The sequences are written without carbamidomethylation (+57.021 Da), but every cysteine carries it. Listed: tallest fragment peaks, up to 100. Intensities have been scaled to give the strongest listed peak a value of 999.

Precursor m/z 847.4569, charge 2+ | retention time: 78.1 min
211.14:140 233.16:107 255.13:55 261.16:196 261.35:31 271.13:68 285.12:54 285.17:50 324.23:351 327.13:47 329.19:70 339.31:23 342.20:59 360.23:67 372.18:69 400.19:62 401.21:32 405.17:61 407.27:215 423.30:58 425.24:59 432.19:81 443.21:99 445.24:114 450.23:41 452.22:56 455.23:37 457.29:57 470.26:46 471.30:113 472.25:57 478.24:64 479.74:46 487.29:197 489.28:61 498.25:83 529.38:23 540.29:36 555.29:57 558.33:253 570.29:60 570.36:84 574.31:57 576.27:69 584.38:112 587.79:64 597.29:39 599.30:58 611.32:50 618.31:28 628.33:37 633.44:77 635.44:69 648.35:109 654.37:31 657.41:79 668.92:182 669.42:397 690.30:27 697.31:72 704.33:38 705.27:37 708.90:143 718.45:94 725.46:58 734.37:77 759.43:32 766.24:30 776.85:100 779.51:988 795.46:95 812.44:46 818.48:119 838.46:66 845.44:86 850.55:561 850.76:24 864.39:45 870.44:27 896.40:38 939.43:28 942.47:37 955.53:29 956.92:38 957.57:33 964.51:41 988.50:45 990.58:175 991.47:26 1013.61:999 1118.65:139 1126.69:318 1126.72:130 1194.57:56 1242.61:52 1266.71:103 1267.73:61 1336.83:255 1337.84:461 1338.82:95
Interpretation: LGEEFQDELLIFLK
How sure: 90%
Modifications: none
Chemical formula: C80H124N16O24
Theoretical neutral mass: 1692.8974 Da
Intensity explained: 9%
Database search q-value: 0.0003
Order taken from the database: L1-F5, D7-L9, F12-K14
Peak identities:
y3+: 407.27
y8-NH3++: 487.29
y8+: 990.58
y9+: 1118.65
y5+: 633.44
b5+: 576.27
p-H2O++: 838.46
b6+: 704.33

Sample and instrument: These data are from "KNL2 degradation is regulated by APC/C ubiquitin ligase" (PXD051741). Origin (species): Arabidopsis thaliana. Conditions of this sample: extract: IgG bead affinity purification, in-gel tryptic digest. Protein cleavage by trypsin. These spectra were measured on maXis.